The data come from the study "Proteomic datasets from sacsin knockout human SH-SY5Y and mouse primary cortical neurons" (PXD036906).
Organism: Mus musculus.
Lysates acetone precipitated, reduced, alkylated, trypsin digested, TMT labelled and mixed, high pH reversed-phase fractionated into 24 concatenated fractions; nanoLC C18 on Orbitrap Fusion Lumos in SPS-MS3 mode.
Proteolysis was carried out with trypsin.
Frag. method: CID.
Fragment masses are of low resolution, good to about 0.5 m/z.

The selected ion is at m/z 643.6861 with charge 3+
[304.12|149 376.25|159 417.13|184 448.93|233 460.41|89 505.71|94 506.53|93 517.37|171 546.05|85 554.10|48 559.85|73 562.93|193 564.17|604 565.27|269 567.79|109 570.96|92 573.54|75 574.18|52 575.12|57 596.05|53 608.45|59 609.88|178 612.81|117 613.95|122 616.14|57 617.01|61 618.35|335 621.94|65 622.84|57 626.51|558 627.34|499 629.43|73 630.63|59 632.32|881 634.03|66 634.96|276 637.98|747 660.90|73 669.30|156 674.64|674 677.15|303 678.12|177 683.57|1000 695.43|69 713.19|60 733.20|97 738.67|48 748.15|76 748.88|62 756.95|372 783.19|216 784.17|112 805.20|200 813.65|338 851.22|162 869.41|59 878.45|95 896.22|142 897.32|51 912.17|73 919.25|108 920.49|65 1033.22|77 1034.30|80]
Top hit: [TMT6plex]-YLYNLNNQIFIER, near certain, 99%
PTMs: a TMT 6/10/11-plex tag on the N-terminus
Molecular formula: C87[13C]4H138N21[15N]O24
Calculated mass: 1928.0359 Da
Precursor mass error: +0.3 ppm
Protein match: WASH complex subunit 4 (Washc4, Q3UMB9)
Location: 796-808
Observed mass: 1928.036 Da
Order taken from the database: Y1-Y3, E12-R13
Matched peaks: 304.12 [y2] | 417.13 [y3] | 460.41 [y7++] | 505.71 [b6++] | 517.37 [y8++] | 562.93 [b7++] | 564.17 [y4] | 565.27 [y4 13C] | 626.51 [b8++] | 637.98 [prec-H2O+++] | 669.30 [b3] | 677.15 [y5] | 683.57 [b9++] | 756.95 [b10++] | 783.19 [b4] | 784.17 [b4 13C] | 805.20 [y6] | 813.65 [b11++] | 878.45 [b5-H2O or b12++] | 896.22 [b5] | 897.32 [b5 13C] | 919.25 [y7] | 1033.22 [y8]